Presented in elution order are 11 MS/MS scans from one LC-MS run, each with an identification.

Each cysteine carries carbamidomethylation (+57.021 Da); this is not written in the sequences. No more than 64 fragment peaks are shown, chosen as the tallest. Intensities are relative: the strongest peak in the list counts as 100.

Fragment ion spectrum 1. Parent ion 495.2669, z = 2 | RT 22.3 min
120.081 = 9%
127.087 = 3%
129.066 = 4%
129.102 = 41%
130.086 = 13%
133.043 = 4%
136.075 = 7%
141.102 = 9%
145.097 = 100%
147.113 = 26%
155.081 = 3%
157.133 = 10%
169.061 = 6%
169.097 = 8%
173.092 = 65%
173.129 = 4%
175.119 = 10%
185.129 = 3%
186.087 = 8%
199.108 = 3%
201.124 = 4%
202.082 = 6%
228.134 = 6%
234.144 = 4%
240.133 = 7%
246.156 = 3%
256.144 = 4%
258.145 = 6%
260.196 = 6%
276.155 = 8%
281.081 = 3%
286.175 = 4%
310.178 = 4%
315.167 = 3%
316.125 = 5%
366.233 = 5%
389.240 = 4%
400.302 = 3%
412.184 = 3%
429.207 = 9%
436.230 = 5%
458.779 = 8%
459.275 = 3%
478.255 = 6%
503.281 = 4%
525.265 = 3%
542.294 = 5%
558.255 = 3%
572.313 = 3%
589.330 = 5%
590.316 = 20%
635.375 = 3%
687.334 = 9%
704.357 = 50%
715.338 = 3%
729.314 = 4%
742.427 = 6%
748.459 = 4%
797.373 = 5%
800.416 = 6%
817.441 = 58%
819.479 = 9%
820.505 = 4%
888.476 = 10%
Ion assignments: y1 (147.113), y2 (276.155), y3 (389.240), y4 (503.281), y5 (590.316), y6 (704.357), y7 (817.441), y8 (888.476), b2 (173.092), b3 (286.175), y1-H2O (129.102), y1-NH3 (130.086), y2-H2O (258.145), y6-NH3 (687.334), y7-NH3 (800.416), y8-NH3^2 (436.230), b2-H2O (155.081), a2 (145.097), int AL-CO (157.133), int AL (185.129), int NS (202.082), int LN (228.134), int LNS (315.167), int NSN (316.125), int LNSN (429.207)
Call: TALNSNIEK (prob. 99%)
PTMs: none; Chemical formula: C41H72N12O16; Matched intensity: 71%; Protein's organism: Dicentrarchus labrax

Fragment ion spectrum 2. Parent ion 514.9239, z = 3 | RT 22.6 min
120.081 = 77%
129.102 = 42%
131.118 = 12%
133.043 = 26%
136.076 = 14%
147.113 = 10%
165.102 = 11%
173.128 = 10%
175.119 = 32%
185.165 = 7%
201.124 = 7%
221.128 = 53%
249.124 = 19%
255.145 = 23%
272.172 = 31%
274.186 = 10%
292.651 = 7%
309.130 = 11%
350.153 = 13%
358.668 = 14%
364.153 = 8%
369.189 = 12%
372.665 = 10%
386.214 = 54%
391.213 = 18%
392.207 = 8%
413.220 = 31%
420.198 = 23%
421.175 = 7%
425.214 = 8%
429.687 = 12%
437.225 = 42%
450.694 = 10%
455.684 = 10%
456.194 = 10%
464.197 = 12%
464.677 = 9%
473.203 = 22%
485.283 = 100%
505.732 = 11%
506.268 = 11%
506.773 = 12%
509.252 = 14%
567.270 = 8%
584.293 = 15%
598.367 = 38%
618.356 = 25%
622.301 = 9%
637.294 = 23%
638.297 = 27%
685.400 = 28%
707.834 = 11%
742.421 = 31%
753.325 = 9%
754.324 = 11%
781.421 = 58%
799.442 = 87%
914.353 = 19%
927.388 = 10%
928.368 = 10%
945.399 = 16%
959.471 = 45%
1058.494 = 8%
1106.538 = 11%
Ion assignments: y1 (175.119), y2 (272.172), y3 (386.214), y4 (485.283), y5 (598.367), y6 (685.400), y7 (742.421), y8 (799.442), y9 (959.471), y10 (1106.538), y11^2 (622.301), y13^2 (707.834), b4 (437.225), b5 (584.293), b5^2 (292.651), b6^2 (372.665), b8^2 (429.687), b9 (945.399), b9^2 (473.203), y2-NH3 (255.145), y3-NH3 (369.189), b4-NH3 (420.198), b5-NH3 (567.270), b6-NH3^2 (364.153), b8-NH3^2 (421.175), b9-H2O (927.388), b9-NH3 (928.368), b9-H2O^2 (464.197), precursor-NH3^3 (509.252), int SL-CO (173.128), int SL (201.124), int GNH (309.130), imm F (120.081), imm C(cam) (133.043)
Call: KGNHFCGGSLVNPR (prob. 99%)
PTMs: only the fixed ones; Chemical formula: C65H103N23O19S; Matched intensity: 62%; Protein's organism: Dicentrarchus labrax

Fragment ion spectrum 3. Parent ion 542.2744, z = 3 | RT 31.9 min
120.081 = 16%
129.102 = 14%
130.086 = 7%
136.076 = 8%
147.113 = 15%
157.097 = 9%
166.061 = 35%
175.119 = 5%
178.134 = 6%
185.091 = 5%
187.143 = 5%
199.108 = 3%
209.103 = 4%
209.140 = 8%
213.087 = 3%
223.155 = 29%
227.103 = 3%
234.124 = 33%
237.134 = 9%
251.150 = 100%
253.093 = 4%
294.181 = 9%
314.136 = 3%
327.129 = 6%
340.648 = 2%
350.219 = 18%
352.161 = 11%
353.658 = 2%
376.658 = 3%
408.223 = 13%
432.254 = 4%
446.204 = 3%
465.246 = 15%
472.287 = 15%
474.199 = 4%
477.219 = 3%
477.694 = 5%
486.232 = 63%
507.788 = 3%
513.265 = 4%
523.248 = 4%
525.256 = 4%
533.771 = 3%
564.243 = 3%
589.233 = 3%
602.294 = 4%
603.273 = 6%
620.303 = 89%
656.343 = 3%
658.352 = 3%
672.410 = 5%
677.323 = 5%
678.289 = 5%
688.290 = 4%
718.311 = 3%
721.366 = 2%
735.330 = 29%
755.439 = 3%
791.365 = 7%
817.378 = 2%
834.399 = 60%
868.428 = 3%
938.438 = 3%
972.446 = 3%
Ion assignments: y1 (175.119), y4 (472.287), y6 (672.410), y11^2 (656.343), y13^3 (513.265), b2 (185.091), b3 (314.136), b8^2 (477.219), y7-CH4SO (755.439), y9-H2O^2 (533.771), b5-H2O (523.248), a2 (157.097)
Call: SPEINQHM[Oxidation]SIPISR (prob. 90%)
PTMs: oxidation on M8; Chemical formula: C68H113N21O23S; Matched intensity: 8%

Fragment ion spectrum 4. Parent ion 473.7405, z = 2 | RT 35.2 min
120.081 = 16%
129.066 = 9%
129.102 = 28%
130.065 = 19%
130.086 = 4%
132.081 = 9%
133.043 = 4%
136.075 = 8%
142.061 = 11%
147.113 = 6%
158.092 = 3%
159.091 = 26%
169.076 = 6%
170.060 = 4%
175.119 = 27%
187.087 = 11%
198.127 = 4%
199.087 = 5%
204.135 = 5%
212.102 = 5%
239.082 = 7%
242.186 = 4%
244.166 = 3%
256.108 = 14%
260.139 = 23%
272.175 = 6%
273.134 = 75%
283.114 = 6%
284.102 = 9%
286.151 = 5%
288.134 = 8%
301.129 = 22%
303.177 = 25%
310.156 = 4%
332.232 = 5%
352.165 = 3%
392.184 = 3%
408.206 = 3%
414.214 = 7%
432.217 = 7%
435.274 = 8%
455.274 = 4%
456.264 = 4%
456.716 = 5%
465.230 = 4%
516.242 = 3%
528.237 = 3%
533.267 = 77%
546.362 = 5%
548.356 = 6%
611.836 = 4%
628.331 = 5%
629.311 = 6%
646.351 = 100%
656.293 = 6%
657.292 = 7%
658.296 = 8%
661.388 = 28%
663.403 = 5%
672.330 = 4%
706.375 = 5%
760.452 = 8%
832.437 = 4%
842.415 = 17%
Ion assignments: y1 (175.119), y2 (303.177), y3 (432.217), y4 (533.267), y5 (646.351), y6 (832.437), b2 (301.129), b3 (414.214), y1-NH3 (158.092), y2-NH3 (286.151), y4-NH3 (516.242), y6-NH3^2 (408.206), b2-NH3 (284.102), a2 (273.134), precursor-NH3^2 (465.230), imm W (159.091)
Call: NWITEQR (prob. 99%)
PTMs: none; Chemical formula: C41H63N13O13; Matched intensity: 51%
Apparently also in the isolation window: CGRPGQPNIFIR, charge 3, m/z 472.25; its peaks: y3 (435.274), b5 (528.237), y4 (548.356), b6 (656.293)

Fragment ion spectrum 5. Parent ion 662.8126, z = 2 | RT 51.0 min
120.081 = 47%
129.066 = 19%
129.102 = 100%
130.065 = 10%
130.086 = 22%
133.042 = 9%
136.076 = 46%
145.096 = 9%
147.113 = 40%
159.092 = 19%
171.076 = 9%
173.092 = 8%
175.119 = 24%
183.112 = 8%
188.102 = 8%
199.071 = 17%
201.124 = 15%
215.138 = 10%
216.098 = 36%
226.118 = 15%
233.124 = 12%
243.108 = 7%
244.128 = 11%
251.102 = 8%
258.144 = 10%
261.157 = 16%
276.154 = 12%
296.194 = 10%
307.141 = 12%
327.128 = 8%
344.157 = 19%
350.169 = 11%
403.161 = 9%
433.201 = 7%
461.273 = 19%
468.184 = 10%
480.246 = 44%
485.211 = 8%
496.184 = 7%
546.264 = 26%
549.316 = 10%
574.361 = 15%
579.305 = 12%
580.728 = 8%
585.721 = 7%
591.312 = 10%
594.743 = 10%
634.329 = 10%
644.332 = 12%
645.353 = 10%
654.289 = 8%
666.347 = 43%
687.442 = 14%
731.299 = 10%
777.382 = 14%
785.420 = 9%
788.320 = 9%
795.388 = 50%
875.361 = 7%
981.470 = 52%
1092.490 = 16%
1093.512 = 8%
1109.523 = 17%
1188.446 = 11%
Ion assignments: y1 (147.113), y2 (276.154), y4 (480.246), y5 (579.305), y6 (666.347), y7 (795.388), y8 (981.470), y9 (1109.523), b2 (216.098), b3 (344.157), y1-H2O (129.102), y1-NH3 (130.086), y2-H2O (258.144), y7-H2O (777.382), y9-NH3 (1092.490), y9-H2O^2 (546.264), b2-NH3 (199.071), b3-NH3 (327.128), a2 (188.102), precursor-NH3^2 (654.289), int SVG-H2O (226.118), int NQ (243.108), int SVG (244.128), int WES (403.161), imm F (120.081), imm W (159.092)
Call: TNQWESVGFEK (prob. 99%)
PTMs: none; Chemical formula: C59H85N15O20; Matched intensity: 60%; Protein's organism: Dicentrarchus labrax

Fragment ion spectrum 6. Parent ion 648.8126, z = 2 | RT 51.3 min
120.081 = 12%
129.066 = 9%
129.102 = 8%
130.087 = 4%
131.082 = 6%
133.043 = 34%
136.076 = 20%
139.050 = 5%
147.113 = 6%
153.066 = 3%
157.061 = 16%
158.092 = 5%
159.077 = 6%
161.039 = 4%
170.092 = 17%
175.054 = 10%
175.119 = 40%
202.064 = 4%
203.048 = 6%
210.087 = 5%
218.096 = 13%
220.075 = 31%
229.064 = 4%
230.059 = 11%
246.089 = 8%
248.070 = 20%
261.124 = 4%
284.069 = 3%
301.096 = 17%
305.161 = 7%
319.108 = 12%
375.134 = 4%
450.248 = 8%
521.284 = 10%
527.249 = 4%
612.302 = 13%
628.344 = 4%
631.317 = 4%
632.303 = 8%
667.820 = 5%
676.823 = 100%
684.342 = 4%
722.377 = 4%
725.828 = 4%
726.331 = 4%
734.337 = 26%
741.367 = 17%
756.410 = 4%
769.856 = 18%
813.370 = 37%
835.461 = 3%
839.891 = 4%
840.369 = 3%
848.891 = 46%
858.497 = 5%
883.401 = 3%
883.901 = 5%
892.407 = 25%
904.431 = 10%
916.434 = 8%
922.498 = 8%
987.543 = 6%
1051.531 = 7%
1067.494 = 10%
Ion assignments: y1 (147.113), y6 (722.377), y7 (835.461), y8 (922.498), y9 (1051.531), b2 (246.089), b3 (375.134), y1-H2O (129.102), y1-NH3 (130.087), y8-CH4SO (858.497), y9-CH4SO (987.543), b2-NH3 (229.064), a2 (218.096)
Call: NMESLDTM[Oxidation]LVK (prob. 90%)
PTMs: oxidation on M8; Chemical formula: C53H93N13O20S2; Matched intensity: 11%; Protein's organism: Dicentrarchus labrax
Apparently also in the isolation window: CSASADERYYGYAGAFR, charge 3, m/z 648.62; its peaks: y1 (175.119), b2 (248.070), b3 (319.108), y4 (450.248), y5 (521.284), y7 (741.367), y8 (904.431), y9 (1067.494)

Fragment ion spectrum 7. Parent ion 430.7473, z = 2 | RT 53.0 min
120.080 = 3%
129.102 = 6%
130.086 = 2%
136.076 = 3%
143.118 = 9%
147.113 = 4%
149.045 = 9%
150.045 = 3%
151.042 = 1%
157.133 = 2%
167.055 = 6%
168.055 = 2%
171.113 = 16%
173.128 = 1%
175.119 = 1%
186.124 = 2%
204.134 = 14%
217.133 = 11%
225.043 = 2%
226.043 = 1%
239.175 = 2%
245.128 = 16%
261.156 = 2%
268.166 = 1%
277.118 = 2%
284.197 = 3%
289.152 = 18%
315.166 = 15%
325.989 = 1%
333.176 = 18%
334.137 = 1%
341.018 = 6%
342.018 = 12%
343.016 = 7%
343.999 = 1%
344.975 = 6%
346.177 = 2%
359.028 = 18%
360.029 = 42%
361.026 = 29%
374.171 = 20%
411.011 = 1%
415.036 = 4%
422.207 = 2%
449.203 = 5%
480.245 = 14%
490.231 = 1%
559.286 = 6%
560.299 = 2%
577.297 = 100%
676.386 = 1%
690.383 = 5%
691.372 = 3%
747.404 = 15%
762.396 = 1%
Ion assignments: y1 (147.113), y2 (204.134), y3 (333.176), y4 (480.245), y5 (577.297), y5^2 (289.152), y6 (690.383), y7 (747.404), b2 (171.113), b3 (284.197), y1-H2O (129.102), y1-NH3 (130.086), y2-H2O (186.124), y3-H2O (315.166), y5-H2O (559.286), a2 (143.118), int PF-CO (217.133), int PF (245.128), int GIP (268.166), int FE (277.118), int FEG (334.137), int PFE (374.171), imm F (120.080)
Call: LGIPFEGK (prob. 99%)
PTMs: none; Chemical formula: C41H65N9O11; Matched intensity: 63%; Protein's organism: Dicentrarchus labrax

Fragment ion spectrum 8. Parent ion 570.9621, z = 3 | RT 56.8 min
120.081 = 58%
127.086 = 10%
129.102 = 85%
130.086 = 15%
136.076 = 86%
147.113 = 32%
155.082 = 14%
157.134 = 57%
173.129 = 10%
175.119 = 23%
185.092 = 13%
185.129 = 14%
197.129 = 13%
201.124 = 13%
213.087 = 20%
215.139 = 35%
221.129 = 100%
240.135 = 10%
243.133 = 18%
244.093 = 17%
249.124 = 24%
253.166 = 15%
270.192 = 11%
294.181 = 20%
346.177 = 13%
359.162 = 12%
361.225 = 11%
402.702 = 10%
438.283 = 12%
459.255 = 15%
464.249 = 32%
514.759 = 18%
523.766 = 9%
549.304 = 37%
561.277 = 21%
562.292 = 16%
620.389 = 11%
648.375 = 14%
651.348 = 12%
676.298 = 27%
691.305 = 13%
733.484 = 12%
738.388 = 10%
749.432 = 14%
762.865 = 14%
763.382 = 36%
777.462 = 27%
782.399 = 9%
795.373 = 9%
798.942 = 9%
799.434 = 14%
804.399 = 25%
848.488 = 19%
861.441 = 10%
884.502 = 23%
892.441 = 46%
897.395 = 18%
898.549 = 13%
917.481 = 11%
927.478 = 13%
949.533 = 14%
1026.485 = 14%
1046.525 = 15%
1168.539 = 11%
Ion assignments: y1 (147.113), y2 (294.181), y3^2 (197.129), y7 (848.488), y8 (949.533), b7 (691.305), y1-H2O (129.102), y1-NH3 (130.086), imm F (120.081)
Call: M[Oxidation]GDKATAATDLNLVFK (prob. 90%)
PTMs: oxidation on M1; Chemical formula: C74H123N19O25S; Matched intensity: 19%; Protein's organism: Dicentrarchus labrax

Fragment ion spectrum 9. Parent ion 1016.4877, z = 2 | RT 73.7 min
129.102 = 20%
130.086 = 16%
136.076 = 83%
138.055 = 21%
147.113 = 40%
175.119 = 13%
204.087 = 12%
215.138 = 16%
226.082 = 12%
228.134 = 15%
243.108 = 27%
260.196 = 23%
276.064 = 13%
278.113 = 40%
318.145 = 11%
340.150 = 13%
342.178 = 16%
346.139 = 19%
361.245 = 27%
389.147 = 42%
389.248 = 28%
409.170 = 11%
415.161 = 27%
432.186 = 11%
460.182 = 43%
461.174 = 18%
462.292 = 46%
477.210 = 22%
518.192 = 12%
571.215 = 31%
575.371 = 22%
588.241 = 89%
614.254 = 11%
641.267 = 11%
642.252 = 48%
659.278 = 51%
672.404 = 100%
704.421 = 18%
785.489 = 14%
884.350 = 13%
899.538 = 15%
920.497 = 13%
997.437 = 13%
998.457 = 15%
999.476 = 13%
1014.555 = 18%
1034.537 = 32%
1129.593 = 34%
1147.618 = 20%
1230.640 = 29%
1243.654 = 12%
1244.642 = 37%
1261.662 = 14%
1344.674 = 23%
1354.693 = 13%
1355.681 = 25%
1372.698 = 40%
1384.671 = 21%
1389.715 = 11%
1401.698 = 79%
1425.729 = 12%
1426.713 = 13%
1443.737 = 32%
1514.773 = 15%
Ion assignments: y1 (175.119), y3 (389.248), y6 (672.404), y7 (785.489), y8 (899.538), y9 (1014.555), y10 (1129.593), y11 (1230.640), y12 (1344.674), y13 (1401.698), y14 (1514.773), b4 (518.192), y13-NH3 (1384.671), b3-H2O (340.150), a2 (215.138), int IDC (389.147)
Call: EIDCLGNTDDNLPSVTLR (prob. 99%)
PTMs: only the fixed ones; Chemical formula: C83H138N24O33S; Matched intensity: 28%

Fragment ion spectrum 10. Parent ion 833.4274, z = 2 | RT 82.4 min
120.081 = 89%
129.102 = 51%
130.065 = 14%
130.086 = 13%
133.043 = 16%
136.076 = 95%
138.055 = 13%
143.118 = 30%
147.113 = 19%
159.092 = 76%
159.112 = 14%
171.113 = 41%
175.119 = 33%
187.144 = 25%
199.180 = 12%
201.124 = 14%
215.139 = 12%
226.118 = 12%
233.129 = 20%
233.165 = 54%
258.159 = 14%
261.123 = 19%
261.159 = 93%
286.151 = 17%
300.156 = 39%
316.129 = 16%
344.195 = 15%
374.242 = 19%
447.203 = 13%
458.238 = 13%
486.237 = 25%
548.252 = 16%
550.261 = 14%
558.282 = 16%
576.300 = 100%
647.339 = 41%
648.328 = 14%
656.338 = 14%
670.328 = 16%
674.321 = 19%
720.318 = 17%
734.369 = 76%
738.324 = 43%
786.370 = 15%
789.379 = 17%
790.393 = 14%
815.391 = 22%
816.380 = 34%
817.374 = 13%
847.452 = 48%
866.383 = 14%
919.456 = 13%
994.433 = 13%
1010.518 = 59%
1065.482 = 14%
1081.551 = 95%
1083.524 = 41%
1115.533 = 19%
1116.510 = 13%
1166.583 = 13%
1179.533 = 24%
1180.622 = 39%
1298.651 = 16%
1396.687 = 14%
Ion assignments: y1 (147.113), y6 (576.300), y7 (647.339), y8 (734.369), y9 (847.452), y10 (1010.518), y11 (1081.551), y12 (1180.622), b2 (171.113), b3 (300.156), b4 (486.237), b6 (656.338), y1-H2O (129.102), y1-NH3 (130.086), a2 (143.118), a4 (458.238), int IS (201.124), int EW (316.129), imm Y (136.076), imm W (159.092)
Call: GLEWVAYISAPSGSTK (prob. 99%)
PTMs: none; Chemical formula: C76H116N18O24; Matched intensity: 48%

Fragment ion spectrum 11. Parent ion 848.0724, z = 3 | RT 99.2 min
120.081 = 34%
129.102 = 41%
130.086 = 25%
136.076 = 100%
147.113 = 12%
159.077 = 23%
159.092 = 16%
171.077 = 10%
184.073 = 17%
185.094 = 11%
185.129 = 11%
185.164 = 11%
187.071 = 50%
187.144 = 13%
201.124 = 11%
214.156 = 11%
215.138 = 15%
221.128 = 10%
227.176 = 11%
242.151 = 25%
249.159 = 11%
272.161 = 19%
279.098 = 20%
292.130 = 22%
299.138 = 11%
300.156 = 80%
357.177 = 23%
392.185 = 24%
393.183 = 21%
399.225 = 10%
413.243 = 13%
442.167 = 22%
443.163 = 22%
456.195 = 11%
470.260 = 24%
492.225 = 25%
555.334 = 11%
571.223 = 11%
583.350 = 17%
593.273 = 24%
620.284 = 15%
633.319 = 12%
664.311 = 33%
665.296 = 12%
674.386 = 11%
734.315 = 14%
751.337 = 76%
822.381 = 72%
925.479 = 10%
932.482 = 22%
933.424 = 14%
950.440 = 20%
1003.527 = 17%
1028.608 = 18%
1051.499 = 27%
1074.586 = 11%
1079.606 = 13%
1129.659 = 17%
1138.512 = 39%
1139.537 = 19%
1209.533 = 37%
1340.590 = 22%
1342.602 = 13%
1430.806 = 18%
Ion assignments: y1 (147.113), y4 (492.225), y5 (593.273), y6 (664.311), y7 (751.337), y8 (822.381), y9 (950.440), y10 (1051.499), y11 (1138.512), y12 (1209.533), y13 (1340.590), b2 (187.071), b3 (300.156), b4 (413.243), b5 (470.260), b6 (583.350), b8 (932.482), b9 (1003.527), y1-H2O (129.102), y1-NH3 (130.086), y2-NH3 (201.124), y7-NH3 (734.315), y9-NH3 (933.424), a2 (159.077), a3 (272.161), int AL (185.129), int LL (227.176), imm Y (136.076), imm W (159.092)
Call: DALLGLYWAAQMASTQASATCNAK (prob. 99%)
PTMs: only the fixed ones; Chemical formula: C109H172N30O36S2; Matched intensity: 62%; Protein's organism: Dicentrarchus labrax

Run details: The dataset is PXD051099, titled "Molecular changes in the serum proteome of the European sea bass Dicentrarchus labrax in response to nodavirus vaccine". This one is from Dicentrarchus labrax. Digestion enzyme: trypsin. Acquisition was done on Orbitrap Exploris 480.